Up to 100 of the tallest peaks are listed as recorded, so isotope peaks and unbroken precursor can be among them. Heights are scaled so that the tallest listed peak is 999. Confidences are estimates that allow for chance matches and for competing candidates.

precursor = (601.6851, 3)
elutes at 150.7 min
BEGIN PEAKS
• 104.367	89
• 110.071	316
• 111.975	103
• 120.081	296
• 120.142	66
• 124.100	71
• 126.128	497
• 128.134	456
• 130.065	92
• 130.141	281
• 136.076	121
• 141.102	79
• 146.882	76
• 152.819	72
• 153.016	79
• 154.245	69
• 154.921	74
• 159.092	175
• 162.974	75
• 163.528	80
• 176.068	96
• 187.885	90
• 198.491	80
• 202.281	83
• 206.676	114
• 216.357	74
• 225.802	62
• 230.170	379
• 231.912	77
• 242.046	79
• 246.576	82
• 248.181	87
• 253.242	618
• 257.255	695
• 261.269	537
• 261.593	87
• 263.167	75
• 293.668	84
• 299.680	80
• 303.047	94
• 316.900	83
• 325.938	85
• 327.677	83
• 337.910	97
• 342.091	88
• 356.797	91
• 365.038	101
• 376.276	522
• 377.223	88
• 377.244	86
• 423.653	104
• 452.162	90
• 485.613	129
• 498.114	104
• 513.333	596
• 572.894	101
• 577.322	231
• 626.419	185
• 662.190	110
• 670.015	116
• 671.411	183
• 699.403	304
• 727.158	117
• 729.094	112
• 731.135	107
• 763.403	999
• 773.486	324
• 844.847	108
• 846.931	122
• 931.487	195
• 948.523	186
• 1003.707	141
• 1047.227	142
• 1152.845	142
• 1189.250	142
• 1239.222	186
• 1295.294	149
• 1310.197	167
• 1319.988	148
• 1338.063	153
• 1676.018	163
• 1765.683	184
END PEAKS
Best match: [TMT6plex]-M[Oxidation]TVWPAVFLHK[TMT6plex]
Probability: 99%
Precursor error: +0.9 ppm | Matched intensity: 40% | Precursor neutral mass: 1802.033 Da
Matched peaks:
110.071: immonium H
120.081: immonium F
126.128: tag reporter
128.134: tag reporter
130.141: tag reporter
159.092: immonium W
230.170: tag ion
376.276: y1
513.333: y2
577.322: b3
626.419: y3
699.403: b4-64
763.403: b4
773.486: y4
931.487: b6

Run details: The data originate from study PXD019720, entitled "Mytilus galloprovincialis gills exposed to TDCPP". Material from Mytilus galloprovincialis was analysed. Recorded for this sample: run type: fraction series; material: gills; mixed conditions: control, solvent control (acetone) and TDCPP 10 µg/L at 7 and 28 days; extract: high pH reversed-phase peptide fraction; fraction: fraction 8. Digestion enzyme: trypsin. The mass spectrometer was LTQ Orbitrap Elite.